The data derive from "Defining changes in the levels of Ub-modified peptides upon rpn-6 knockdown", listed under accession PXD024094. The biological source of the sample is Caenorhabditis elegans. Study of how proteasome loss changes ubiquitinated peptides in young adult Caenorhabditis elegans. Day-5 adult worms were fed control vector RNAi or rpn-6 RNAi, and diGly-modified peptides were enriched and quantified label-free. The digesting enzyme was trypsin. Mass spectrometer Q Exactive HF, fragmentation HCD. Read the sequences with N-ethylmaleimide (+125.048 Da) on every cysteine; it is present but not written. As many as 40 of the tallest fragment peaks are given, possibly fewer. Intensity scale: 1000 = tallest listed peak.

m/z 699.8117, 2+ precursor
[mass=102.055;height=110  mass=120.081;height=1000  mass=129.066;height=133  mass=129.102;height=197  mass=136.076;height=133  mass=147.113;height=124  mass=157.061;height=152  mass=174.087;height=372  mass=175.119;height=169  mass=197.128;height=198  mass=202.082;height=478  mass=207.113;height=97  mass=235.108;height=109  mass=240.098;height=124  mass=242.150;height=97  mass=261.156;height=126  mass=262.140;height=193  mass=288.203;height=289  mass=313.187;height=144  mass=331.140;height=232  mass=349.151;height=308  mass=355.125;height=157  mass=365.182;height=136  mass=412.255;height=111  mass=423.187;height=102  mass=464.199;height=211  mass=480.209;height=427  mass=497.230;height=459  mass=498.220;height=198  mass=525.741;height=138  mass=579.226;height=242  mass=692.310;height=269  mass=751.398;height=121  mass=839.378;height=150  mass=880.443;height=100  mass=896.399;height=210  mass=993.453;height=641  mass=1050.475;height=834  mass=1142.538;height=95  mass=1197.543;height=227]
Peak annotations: 147.113 is y1+; 262.140 is y2+; 464.199 is y4+; 579.226 is y5+; 692.310 is y6+; 839.378 is y7+; 896.399 is y8+; 993.453 is y9+; 497.230 is y9++; 1050.475 is y10+; 525.741 is y10++; 1197.543 is y11+; 202.082 is b2+; 349.151 is b3+; 129.102 is y1-H2O+; 331.140 is b3-H2O+; 174.087 is a2+; 207.113 is internal SF-CO; 235.108 is internal SF; 120.081 is immonium F
Likeliest peptide: NSFGPGFLDSDDK
Match confidence: near certain, 99%
PTMs: none; Formula: C61H87N15O23; Precursor error: -0.8 ppm; Share of listed intensity explained: 68%; Bond coverage: 10 of 12; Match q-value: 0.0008; Protein: Transthyretin-like protein 2 (ttr-2, P34500); Residues whose order the peaks leave open: N1-S2, S10-D11